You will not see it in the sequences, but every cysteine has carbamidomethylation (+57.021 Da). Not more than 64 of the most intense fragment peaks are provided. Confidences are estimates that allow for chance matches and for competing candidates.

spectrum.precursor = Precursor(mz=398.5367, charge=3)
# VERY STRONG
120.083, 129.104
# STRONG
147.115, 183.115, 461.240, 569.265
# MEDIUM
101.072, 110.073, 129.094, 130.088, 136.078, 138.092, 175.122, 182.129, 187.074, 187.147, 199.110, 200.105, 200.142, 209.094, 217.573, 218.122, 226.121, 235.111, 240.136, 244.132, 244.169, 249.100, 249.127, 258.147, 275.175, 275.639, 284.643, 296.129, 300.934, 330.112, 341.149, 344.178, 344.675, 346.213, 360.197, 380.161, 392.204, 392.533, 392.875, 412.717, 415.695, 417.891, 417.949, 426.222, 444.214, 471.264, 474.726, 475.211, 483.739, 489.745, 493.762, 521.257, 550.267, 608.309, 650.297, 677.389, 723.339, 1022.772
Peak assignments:
147.115 → y1+
275.175 → y2+
138.092 → y2++
346.213 → y3+
461.240 → y4+
608.309 → y5+
723.339 → y6+
426.222 → y7++
483.739 → y8++
471.264 → b4+
129.104 → y1-H2O+
130.088 → y1-NH3+
258.147 → y2-NH3+
444.214 → y4-NH3+
474.726 → y8-H2O++
569.265 → b5-NH3+
284.643 → b5-H2O++
415.695 → b7-H2O++
101.072 → a1+
200.142 → a2+
392.533 → precursor-H2O+++
187.074 → int(N[Deamidated]A)
200.105 → int(AQ)
244.132 → int(DK)
120.083 → imm(F)
Possible identities:
1) QVDKDFN[Deamidated]AQK (confidence 0.99)
Chemical formula: C51H80N14O19 | Calculated mass: 1192.5724 Da | Share of listed intensity explained: 56% | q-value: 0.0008 | Organism: Carnobacterium maltaromaticum | Measured neutral mass: 1192.588 Da

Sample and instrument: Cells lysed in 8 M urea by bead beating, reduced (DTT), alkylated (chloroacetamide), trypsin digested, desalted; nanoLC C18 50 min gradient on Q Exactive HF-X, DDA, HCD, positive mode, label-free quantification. The sample: material: bacterial cells; medium: meat simulation medium; time: exponential growth phase. Enzyme used for proteolysis: trypsin. Fragment spectra were generated by HCD and measured on Q Exactive HF-X.